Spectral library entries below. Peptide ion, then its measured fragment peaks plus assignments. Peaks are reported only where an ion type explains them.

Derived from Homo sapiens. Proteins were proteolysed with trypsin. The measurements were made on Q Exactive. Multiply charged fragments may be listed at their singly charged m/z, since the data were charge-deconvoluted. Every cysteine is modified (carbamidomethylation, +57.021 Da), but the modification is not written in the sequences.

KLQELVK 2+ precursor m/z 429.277
[
224.177 : 4 b2-H2O
225.159 : 5 b2-NH3
242.186 : 8 b2
246.181 : 24 y2
352.237 : 5 b3-H2O
353.182 : 14 internal LQE-H2O
353.219 : 9 b3-NH3
359.266 : 19 y3
370.244 : 7 b3
371.193 : 100 internal LQE
420.764 : 5 precursor-NH3^2+
482.262 : 26 b4-NH3
499.286 : 8 b4
595.346 : 19 b5-NH3
612.371 : 6 b5
616.364 : 32 y5
729.451 : 66 y6
]
Estimated confidence: 98%